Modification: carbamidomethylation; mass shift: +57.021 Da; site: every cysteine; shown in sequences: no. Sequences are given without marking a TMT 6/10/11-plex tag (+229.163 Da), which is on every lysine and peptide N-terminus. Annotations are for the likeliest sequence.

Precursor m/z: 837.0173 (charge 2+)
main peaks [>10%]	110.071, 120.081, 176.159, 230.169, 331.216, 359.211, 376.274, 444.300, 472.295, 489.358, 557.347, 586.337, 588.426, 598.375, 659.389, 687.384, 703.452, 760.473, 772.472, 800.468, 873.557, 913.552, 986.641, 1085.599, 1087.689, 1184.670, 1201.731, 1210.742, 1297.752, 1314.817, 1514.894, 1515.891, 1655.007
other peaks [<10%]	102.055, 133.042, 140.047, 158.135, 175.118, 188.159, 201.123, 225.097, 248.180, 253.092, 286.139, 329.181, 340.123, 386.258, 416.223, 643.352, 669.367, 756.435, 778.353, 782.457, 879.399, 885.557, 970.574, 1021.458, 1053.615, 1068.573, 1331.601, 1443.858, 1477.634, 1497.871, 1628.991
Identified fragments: 102.06 is Imm-E, 230.17 is cleaved tag, 286.14 is int IGD, 329.18 is int INT, 331.22 is a1, 359.21 is b1, 376.27 is y1, 444.30 is a2, 472.30 is b2, 489.36 is y2, 586.34 is b3, 588.43 is y3, 659.39 is a4, 669.37 is b4-H2O, 687.38 is b4, 703.45 is y4, 760.47 is y5, 772.47 is a5, 782.46 is b5-H2O, 800.47 is b5, 873.56 is y6, 885.56 is a6, 913.55 is b6, 970.57 is b7, 986.64 is y7, 1068.57 is b8-NH3, 1085.60 is b8, 1087.69 is y8, 1184.67 is b9, 1201.73 is y9, 1297.75 is b10, 1314.82 is y10
Match: EINTLIGDVIK
How sure: 99%
Modified residues: only the fixed ones; Calculated mass: 1672.0177 Da; Error: +1.4 ppm; Matched intensity: 72%; Bonds covered: 10 of 10; Organism: Nematostella vectensis; Measured neutral mass: 1672.020 Da; Residues the ladder does not order: none

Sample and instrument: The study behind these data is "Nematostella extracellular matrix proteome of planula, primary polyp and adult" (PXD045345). The sample under study is from Nematostella vectensis. Conditions of this sample: material: decellularized mesoglea (extracellular matrix). The proteins were cleaved with trypsin. The instrument was Q Exactive.